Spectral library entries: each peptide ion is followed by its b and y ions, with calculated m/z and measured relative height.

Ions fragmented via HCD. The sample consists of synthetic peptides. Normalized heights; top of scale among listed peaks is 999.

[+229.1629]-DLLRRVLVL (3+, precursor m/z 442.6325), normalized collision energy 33
132.102 298 y1+
231.170 123 y2+
345.197 648 b1+
364.237 35 b4++
434.808 298 y7++
458.281 123 b2+
491.350 999 y8++
548.364 88 b7++
571.365 18 b3+
597.898 35 b8++
599.424 53 y5+

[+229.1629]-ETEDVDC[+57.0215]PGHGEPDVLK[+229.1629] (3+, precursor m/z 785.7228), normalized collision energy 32
359.213 60 b1+
376.276 190 y1+
400.758 30 y5++
460.260 20 b2+
489.360 140 y2+
562.319 200 y8++
588.428 210 y3+
589.303 40 b3+
590.830 30 y9++
639.356 270 y10++
685.298 320 b10++
703.455 50 y4+
704.330 210 b4+
713.809 330 b11++
719.372 240 y11++
776.885 40 y12++
778.330 979 b12++
800.508 999 y5+
803.398 80 b5+
826.419 60 y13++
883.933 10 y14++
884.370 100 b14++
918.425 380 b6+
929.551 80 y6+
933.904 30 b15++
986.572 350 y7+
990.446 20 b16++
998.978 20 y16++
1078.456 200 b7+
1123.631 20 y8+
1180.652 30 y9+
1232.530 130 b9+
1277.705 10 y10+

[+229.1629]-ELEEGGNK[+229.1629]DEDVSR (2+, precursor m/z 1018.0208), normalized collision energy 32
175.119 200 y1+
262.151 80 y2+
359.213 280 b1+
361.219 919 y3+
472.297 120 b2+
476.246 240 y4+
601.339 320 b3+
605.289 999 y5+
653.333 160 y10++
715.880 120 b9++
717.855 280 y11++
720.316 80 y6+
730.382 400 b4+
782.376 80 y12++
787.404 80 b5+
837.915 200 b11++
838.918 480 y13++
844.425 80 b6+
887.449 80 b12++
930.965 200 b13++
958.468 80 b7+
1077.574 80 y7+
1248.638 80 y9+
1305.660 559 y10+
1315.726 80 b8+
1430.753 919 b9+
1434.702 280 y11+
1559.795 160 b10+
1563.745 240 y12+
1674.822 839 b11+
1676.829 200 y13+
1773.891 80 b12+
1860.923 80 b13+

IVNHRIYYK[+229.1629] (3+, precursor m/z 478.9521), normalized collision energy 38
213.160 80 b2+
376.276 270 y1+
486.297 160 y5++
539.339 190 y2+
554.827 310 y6++
611.848 999 y7++
661.383 649 y8++
702.402 210 y3+
815.486 90 y4+

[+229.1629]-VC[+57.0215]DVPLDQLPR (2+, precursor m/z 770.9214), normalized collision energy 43
175.119 180 y1+
272.172 300 y2+
329.239 240 b1+
385.256 70 y3+
489.269 70 b2+
513.314 729 y4+
604.296 999 b3+
628.341 40 y5+
703.365 430 b4+
800.417 30 b5+
838.478 170 y7+
913.501 40 b6+
937.547 320 y8+
1028.528 180 b7+
1156.587 40 b8+
1212.604 60 y10+

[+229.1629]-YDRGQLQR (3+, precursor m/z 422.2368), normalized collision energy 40
175.119 999 y1+
303.178 230 y2+
332.684 140 b3++
361.195 80 b4++
379.225 549 y6++
393.234 340 b1+
416.262 280 y3+
425.224 260 b5++
436.738 430 y7++
481.766 40 b6++
508.260 679 b2+
544.320 100 y4+
545.796 60 b7++
601.342 549 y5+
721.383 90 b4+
849.442 20 b5+

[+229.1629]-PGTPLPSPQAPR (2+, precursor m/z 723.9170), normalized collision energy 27
175.119 70 y1+
272.172 140 y2+
343.209 60 y3+
384.244 150 b2+
485.292 999 b3+
568.320 80 y5+
695.429 460 b5+
752.405 380 y7+
879.514 150 b7+
962.542 729 y9+
1063.589 70 y10+
1104.625 60 b9+
1120.611 60 y11+